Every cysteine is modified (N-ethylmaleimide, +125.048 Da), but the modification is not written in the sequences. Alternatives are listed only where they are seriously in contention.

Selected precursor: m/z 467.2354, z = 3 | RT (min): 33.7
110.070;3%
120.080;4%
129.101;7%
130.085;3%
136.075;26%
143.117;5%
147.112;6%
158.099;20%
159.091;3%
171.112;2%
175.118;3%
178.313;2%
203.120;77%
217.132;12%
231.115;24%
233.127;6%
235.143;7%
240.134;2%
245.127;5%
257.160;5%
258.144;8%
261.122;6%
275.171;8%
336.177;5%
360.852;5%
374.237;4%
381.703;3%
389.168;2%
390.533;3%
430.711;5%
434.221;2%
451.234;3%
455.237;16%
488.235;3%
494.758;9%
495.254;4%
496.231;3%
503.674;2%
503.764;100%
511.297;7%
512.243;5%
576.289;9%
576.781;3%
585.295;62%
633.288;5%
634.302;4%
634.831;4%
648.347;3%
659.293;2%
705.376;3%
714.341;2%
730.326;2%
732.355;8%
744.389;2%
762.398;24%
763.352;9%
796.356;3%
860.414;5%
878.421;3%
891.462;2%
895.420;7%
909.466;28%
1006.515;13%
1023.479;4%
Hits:
- MVYPFGGHHVQK | 0.99
PTMs: none
Theoretical neutral mass: 1398.6867 Da
Matched intensity: 77%
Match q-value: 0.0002
Neutral mass: 1398.684 Da
Termini: one end was not made by the enzyme
Order taken from the database: G7-H8
Assigned peaks:
- y1, 147.112
- y2, 275.171
- y3, 374.237
- y4, 511.297
- y6, 705.376
- y7, 762.398
- y7 2+, 381.703
- y8, 909.466
- y8 2+, 455.237
- y9, 1006.515
- y9 2+, 503.764
- y9 3+, 336.177
- y10 2+, 585.295
- y10 3+, 390.533
- y11 2+, 634.831
- b2, 231.115
- y1-H2O, 129.101
- y1-NH3, 130.085
- y2-H2O, 257.160
- y2-NH3, 258.144
- y9-NH3 2+, 495.254
- y10-NH3 2+, 576.781
- a2, 203.120
- internal PF-CO, 217.132
- internal YP-CO, 233.127
- internal PF, 245.127
- internal YP, 261.122
- internal GGHH, 389.168
- internal PFGGH, 496.231
- internal PFGGHH, 633.288
- Imm-H, 110.070
- Imm-F, 120.080
- Imm-Y, 136.075

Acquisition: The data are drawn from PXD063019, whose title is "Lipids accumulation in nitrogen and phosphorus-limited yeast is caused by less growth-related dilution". The study covers Yarrowia lipolytica and Rhodotorula toruloides. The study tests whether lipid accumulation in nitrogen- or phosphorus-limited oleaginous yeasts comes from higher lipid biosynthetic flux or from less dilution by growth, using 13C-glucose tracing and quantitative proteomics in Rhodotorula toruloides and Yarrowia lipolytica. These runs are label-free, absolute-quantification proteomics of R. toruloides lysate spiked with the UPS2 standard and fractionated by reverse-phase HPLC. Recorded for this sample: strain: IFO0880; material: cells; method: label-free data-dependent acquisition, Orbitrap Fusion Lumos. The digesting enzyme was trypsin. Fragmentation = HCD.